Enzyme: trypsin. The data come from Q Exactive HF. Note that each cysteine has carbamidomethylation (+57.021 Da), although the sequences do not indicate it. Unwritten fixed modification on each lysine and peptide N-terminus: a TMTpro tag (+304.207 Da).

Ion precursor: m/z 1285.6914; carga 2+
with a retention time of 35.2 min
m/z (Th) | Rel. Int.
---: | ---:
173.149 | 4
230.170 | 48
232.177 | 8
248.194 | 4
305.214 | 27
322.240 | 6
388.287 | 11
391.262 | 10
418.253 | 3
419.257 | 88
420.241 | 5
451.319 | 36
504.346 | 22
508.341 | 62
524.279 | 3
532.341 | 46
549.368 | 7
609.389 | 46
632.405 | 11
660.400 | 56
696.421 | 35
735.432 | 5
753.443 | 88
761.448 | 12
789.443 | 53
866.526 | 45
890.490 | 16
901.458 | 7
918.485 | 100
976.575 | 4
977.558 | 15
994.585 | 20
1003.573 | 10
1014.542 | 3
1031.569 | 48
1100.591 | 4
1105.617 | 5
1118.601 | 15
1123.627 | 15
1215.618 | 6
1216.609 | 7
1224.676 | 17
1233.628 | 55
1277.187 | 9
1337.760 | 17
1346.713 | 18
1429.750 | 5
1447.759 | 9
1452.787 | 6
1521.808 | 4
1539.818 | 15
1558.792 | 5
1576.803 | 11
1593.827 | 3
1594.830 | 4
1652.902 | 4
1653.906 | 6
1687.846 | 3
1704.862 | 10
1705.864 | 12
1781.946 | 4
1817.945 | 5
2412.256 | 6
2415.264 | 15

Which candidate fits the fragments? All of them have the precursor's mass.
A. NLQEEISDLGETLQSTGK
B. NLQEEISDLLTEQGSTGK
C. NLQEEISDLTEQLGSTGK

NLQEEISDLTEQLGSTGK, candidate C. The b and y ion matches total 19 for A, 21 for B and 27 for C.

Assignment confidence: confident, 99%
What each peak is:
mz,ion
305.214,tag ion
391.262,a1+
419.257,b1+
451.319,y1+
504.346,a2+
508.341,y2+
532.341,b2+
609.389,y3+
632.405,a3+
660.400,b3+
696.421,y4+
735.432,y5-H2O+
753.443,y5+
761.448,a4+
789.443,b4+
866.526,y6+
890.490,a5+
901.458,b5-NH3+
918.485,b5+
976.575,y7-H2O+
977.558,y7-NH3+
994.585,y7+
1003.573,a6+
1014.542,b6-NH3+
1031.569,b6+
1100.591,b7-H2O+
1105.617,y8-H2O+
1118.601,b7+
1123.627,y8+
1215.618,b8-H2O+
1216.609,b8-NH3+
1224.676,y9+
1233.628,b8+
1277.187,parent-NH3++
1337.760,y10+
1346.713,b9+
1429.750,b10-H2O+
1447.759,b10+
1452.787,y11+
1521.808,y12-H2O+
1539.818,y12+
1558.792,b11-H2O+
1576.803,b11+
1652.902,y13+
1653.906,y13+ isotope
1687.846,b12-NH3+
1704.862,b12+
1705.864,b12+ isotope
1781.946,y14+
1817.945,b13+